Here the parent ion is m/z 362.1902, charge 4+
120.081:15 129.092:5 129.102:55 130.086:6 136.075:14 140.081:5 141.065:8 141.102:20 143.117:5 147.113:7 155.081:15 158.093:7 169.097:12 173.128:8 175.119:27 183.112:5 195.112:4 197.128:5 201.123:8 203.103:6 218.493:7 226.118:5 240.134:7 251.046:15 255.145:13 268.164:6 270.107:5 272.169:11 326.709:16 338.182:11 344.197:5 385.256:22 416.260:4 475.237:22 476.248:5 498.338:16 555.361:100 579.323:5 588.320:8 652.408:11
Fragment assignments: y1 (175.12) | y2 (338.18) | y3 (475.24) | y4 (588.32) | y1-NH3 (158.09) | b2-NH3 (183.11) | imm. Y (136.08)
Candidate peptides: {"AKEELGTELHYR": 0.90}
PTMs: none
Chemical formula: C63H100N18O21
Calculated monoisotopic mass: 1444.7310 Da
Mass error: +0.4 ppm
Intensity explained: 18%
Bond coverage: 4 of 11
Observed mass: 1444.732 Da
Order taken from the database: A1-E8

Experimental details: Sample conditions: material: conidial surface peptides (trypsin shaving); medium: potato dextrose agar. Digestion protease: trypsin. Acquisition instrument: Q Exactive HF.